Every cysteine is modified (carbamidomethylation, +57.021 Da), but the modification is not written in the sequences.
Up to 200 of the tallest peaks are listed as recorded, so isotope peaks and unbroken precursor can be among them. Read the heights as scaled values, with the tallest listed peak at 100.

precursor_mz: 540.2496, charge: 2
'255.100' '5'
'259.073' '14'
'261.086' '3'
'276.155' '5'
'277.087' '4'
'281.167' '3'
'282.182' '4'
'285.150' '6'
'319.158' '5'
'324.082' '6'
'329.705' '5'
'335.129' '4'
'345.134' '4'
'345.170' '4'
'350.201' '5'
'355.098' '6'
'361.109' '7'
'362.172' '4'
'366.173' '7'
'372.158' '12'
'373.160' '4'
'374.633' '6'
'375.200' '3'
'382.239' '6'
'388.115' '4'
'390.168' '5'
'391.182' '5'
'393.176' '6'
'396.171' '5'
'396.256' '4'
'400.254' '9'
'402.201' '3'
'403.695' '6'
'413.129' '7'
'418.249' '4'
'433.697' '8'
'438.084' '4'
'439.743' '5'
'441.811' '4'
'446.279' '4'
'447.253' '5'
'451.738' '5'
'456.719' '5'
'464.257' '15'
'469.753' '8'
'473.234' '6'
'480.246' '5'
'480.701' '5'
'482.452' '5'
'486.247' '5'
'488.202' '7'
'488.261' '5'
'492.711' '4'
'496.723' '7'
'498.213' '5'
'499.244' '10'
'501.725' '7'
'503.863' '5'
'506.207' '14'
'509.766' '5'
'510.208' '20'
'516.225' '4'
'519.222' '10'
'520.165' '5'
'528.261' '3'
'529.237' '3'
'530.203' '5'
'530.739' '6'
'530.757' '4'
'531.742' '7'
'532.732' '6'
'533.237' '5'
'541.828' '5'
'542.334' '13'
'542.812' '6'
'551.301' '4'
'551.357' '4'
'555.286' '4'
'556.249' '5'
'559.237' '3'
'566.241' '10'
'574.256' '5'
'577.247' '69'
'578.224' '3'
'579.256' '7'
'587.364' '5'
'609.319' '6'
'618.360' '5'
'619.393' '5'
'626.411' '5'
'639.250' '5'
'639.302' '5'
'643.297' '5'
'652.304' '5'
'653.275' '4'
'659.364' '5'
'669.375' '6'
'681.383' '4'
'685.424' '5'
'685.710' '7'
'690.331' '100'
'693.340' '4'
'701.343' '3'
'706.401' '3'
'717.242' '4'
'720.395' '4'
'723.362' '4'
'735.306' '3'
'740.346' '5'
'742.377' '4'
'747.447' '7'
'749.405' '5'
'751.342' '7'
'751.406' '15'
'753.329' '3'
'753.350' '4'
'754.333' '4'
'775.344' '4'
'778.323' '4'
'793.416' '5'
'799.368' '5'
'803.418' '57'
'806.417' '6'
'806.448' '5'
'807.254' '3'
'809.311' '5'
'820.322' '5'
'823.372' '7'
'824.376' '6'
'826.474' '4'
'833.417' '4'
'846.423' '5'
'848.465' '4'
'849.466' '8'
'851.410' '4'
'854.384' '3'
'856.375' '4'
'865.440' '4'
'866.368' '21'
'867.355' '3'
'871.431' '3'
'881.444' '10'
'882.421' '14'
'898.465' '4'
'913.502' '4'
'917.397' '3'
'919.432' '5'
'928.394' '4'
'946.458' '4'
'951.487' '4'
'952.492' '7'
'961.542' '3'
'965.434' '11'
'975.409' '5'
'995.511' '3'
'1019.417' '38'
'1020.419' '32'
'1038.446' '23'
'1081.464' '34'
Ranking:
#1 EM[Oxidation]ILADDEK - secure, 99%
Mods: oxidation on M2; Molecular formula: C44H74N10O19S; Precursor error: -0.6 ppm; Bond coverage: 6 of 8; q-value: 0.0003; Source protein: Pyruvate, phosphate dikinase (CCNA_01538, A0A0H3C7L8); Organism: Caulobacter vibrioides; Order not shown by the fragments: E1-M2, E8-K9
Assigned peaks:
- b2-H2O, 259.073
- y2, 276.155
- b2, 277.087
- a3, 362.172
- b3-H2O, 372.158
- b3-H2O isotope, 373.160
- b3, 390.168
- y3, 391.182
- y4-H2O, 488.202
- y4, 506.207
- parent-NH3 2+, 531.742
- y5-H2O, 559.237
- y5, 577.247
- y6, 690.331
- b7-CH4SO, 740.346
- y7, 803.418

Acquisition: Organism(s): Caulobacter vibrioides NA1000. Recorded for this sample: strain: NA1000; medium: PYE. The protease used was trypsin. Run on timsTOF Pro.